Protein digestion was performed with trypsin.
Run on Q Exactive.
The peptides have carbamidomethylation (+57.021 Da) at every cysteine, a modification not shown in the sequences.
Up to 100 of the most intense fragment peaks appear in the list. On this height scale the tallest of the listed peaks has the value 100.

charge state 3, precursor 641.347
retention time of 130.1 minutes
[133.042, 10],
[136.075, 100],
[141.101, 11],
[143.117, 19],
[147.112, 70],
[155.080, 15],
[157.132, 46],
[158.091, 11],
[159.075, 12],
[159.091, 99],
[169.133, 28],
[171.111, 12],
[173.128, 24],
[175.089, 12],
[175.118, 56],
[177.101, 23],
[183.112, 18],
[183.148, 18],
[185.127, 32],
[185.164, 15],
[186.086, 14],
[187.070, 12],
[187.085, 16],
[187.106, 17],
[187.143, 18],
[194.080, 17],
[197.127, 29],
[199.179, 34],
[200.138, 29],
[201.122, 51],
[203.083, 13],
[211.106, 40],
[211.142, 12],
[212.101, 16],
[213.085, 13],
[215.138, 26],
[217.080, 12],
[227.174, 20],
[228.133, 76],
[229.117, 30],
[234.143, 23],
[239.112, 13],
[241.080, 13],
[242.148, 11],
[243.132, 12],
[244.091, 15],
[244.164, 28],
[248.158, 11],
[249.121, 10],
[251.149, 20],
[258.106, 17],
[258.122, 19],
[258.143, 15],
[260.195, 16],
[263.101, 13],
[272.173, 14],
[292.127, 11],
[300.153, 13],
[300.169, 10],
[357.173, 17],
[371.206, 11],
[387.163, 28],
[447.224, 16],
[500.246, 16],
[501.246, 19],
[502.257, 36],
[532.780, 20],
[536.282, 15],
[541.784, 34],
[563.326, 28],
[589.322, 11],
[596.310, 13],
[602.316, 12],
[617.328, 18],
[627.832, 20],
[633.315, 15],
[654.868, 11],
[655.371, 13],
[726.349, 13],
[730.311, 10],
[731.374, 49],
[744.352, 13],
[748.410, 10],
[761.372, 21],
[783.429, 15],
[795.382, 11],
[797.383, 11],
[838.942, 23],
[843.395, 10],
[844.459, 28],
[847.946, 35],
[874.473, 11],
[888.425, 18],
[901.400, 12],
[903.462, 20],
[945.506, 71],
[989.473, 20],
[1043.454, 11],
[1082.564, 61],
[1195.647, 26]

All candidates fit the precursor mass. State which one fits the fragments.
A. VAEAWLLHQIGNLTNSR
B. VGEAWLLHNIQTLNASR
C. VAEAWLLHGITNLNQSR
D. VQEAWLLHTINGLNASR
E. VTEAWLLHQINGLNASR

Candidate D: VQEAWLLHTINGLNASR. The b and y ions that match come to 5 for A, 5 for B, 8 for C, 14 for D and 7 for E.

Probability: 0.99
Explained peaks:
mz,ion
158.091,y1-NH3
159.091,immonium W
175.118,y1
200.138,a2
211.106,b2-NH3
228.133,b2
357.173,b3
371.206,int. AWL
387.163,int. EAW
447.224,y4
500.246,int. EAWL
532.780,y10-H2O²⁺
541.784,y10²⁺
589.322,y11-H2O²⁺
617.328,y6
654.868,y12²⁺
655.371,y12²⁺ M+1
731.374,y7
783.429,y14²⁺
838.942,y15-H2O²⁺
844.459,y8
847.946,y15²⁺
903.462,y16-NH3²⁺
945.506,y9
1082.564,y10
1195.647,y11